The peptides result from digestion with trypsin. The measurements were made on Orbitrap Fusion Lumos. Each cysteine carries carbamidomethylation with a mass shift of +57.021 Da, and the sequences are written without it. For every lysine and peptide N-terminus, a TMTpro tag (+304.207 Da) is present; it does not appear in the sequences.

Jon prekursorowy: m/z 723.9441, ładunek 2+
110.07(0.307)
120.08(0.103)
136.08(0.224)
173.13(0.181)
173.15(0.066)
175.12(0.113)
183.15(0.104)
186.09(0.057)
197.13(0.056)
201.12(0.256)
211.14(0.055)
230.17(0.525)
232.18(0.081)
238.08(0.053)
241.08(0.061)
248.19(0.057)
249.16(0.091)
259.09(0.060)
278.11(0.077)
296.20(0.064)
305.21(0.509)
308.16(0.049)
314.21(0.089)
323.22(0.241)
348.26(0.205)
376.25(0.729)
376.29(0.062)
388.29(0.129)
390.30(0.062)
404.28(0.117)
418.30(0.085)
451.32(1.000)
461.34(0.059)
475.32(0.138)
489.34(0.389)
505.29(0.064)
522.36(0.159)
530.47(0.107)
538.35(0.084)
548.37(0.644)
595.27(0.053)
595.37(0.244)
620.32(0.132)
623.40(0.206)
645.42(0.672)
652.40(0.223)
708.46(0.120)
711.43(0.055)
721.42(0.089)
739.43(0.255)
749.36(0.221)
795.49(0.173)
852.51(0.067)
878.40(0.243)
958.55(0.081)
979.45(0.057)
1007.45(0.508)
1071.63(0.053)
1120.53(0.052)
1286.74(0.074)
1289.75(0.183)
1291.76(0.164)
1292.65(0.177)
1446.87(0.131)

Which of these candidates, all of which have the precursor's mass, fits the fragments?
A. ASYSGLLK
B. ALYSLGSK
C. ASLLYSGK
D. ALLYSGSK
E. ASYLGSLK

Answer: B (ALYSLGSK).

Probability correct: 99%
Marked peaks: 451.32 [y1] | 538.35 [y2] | 595.37 [y3] | 708.46 [y4] | 795.49 [y5] | 958.55 [y6] | 1071.63 [y7] | 376.25 [b1] | 489.34 [b2] | 652.40 [b3] | 739.43 [b4] | 852.51 [b5] | 721.42 [b4-18] | 348.26 [a1] | 461.34 [a2] | 711.43 [a4] | 1446.87 [precursor] | 136.08 [immonium Y] | 305.21 [intact tag]
Likely co-fragmented peptide: AEDEEEINAELTAK (3+), giving 505.29 [b2] | 522.36 [y2] | 620.32 [b3] | 623.40 [y3] | 749.36 [b4] | 878.40 [b5] | 1007.45 [b6] | 1120.53 [b7]